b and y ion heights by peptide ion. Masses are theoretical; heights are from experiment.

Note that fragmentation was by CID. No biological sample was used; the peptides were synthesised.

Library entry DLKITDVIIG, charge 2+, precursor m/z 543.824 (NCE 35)
189.1234 (50) (y_2+)
302.2074 (20) (y_3+)
357.2133 (20) (b_3+)
401.2758 (10) (y_4+)
449.7658 (90) (b_8++)
486.3104 (20) (y_9++)
506.3079 (999) (b_9++)
516.3028 (50) (y_5+)
571.3450 (20) (b_5+)
617.3505 (10) (y_6+)
730.4345 (10) (y_7+)
785.4404 (50) (b_7+)
898.5244 (320) (b_8+)

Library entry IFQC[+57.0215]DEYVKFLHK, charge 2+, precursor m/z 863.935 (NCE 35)
261.1598 (53) (b_2+)
284.1717 (160) (y_2+)
386.2474 (53) (y_6++)
389.2183 (186) (b_3+)
397.2558 (173) (y_3+)
532.3004 (40) (y_8++)
544.3242 (626) (y_4+)
549.2490 (67) (b_4+)
592.2762 (13) (b_9++)
664.2759 (266) (b_5+)
665.8105 (107) (b_10++)
669.8292 (213) (y_10++)
672.4191 (733) (y_5+)
722.3525 (13) (b_11++)
733.8585 (666) (y_11++)
771.4875 (360) (y_6+)
790.8820 (999) (b_12++)
793.3185 (173) (b_6+)
807.3927 (932) (y_12++)
934.5509 (413) (y_7+)
956.3818 (213) (b_7+)
1055.4503 (533) (b_8+)
1063.5935 (559) (y_8+)
1178.6205 (373) (y_9+)
1183.5452 (133) (b_9+)
1330.6136 (293) (b_10+)
1338.6511 (506) (y_10+)
1443.6978 (586) (b_11+)
1466.7097 (120) (y_11+)
1580.7566 (133) (b_12+)

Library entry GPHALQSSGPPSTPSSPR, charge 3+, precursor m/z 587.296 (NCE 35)
272.1717 (110) (y_2+)
322.6718 (20) (y_6++)
359.2037 (20) (y_3+)
363.1775 (20) (b_4+)
389.6957 (10) (b_8++)
414.7141 (30) (y_8++)
418.2065 (50) (b_9++)
446.2358 (40) (y_4+)
463.2405 (999) (y_9++)
466.7329 (160) (b_10++)
476.2616 (30) (b_5+)
491.7513 (210) (y_10++)
515.2593 (90) (b_11++)
535.2673 (40) (y_11++)
543.2885 (549) (y_5+)
558.7753 (50) (b_12++)
578.7833 (140) (y_12++)
604.3202 (60) (b_6+)
609.2991 (140) (b_13++)
642.8126 (20) (y_13++)
644.3362 (100) (y_6+)
657.8255 (10) (b_14++)
691.3522 (30) (b_7+)
701.3415 (20) (b_15++)
731.3682 (60) (y_7+)
744.8575 (40) (b_16++)
778.3842 (130) (b_8+)
793.3839 (20) (b_17++)
828.4210 (340) (y_8+)
835.4057 (430) (b_9+)
925.4738 (60) (y_9+)
932.4584 (10) (b_10+)
982.4952 (30) (y_10+)
1217.5909 (30) (b_13+)

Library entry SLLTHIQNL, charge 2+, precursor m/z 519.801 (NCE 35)
201.1234 (220) (b_2+)
246.1448 (390) (y_2+)
314.2074 (70) (b_3+)
374.2034 (90) (y_3+)
397.2320 (80) (b_7++)
415.2551 (40) (b_4+)
419.7427 (170) (y_7++)
454.2534 (899) (b_8++)
476.2847 (60) (y_8++)
487.2875 (110) (y_4+)
552.3140 (70) (b_5+)
624.3464 (50) (y_5+)
665.3981 (180) (b_6+)
725.3940 (190) (y_6+)
793.4567 (999) (b_7+)
838.4781 (460) (y_7+)
907.4996 (210) (b_8+)

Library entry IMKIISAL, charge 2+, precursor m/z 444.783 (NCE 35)
132.1019 (60) (y_1+)
203.1390 (60) (y_2+)
245.1318 (320) (b_2+)
290.1711 (200) (y_3+)
322.7207 (10) (y_6++)
373.2268 (40) (b_3+)
379.2357 (170) (b_7++)
388.2409 (20) (y_7++)
403.2551 (50) (y_4+)
486.3109 (60) (b_4+)
516.3392 (70) (y_5+)
599.3949 (380) (b_5+)
644.4341 (999) (y_6+)
686.4269 (90) (b_6+)
757.4641 (320) (b_7+)
775.4746 (220) (y_7+)

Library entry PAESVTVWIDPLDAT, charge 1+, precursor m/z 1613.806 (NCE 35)
484.2402 (40) (b_5+)
516.2664 (50) (y_5+)
585.2878 (40) (b_6+)
631.2933 (50) (y_6+)
684.3563 (90) (b_7+)
870.4356 (300) (b_8+)
930.4567 (400) (y_8+)
983.5197 (470) (b_9+)
1029.5251 (60) (y_9+)
1098.5466 (999) (b_10+)
1130.5729 (50) (y_10+)
1195.5994 (70) (b_11+)
1229.6412 (20) (y_11+)
1308.6835 (130) (b_12+)
1423.7103 (310) (b_13+)
1494.7474 (549) (b_14+)

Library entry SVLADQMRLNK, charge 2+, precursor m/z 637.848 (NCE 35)
187.1077 (59) (b_2+)
261.1557 (73) (y_2+)
300.1918 (220) (b_3+)
331.1943 (29) (y_5++)
371.2289 (59) (b_4+)
374.2398 (59) (y_3+)
395.2236 (73) (y_6++)
451.2317 (29) (b_8++)
452.7371 (59) (y_7++)
486.2558 (118) (b_5+)
488.2556 (191) (y_8++)
507.7737 (118) (b_9++)
530.3409 (132) (y_4+)
544.7977 (999) (y_9++)
564.7952 (88) (b_10++)
594.3319 (176) (y_10++)
614.3144 (147) (b_6+)
661.3814 (132) (y_5+)
745.3549 (59) (b_7+)
789.4399 (397) (y_6+)
901.4560 (118) (b_8+)
904.4669 (250) (y_7+)
975.5040 (309) (y_8+)
1014.5401 (294) (b_9+)
1088.5881 (162) (y_9+)
1128.5830 (309) (b_10+)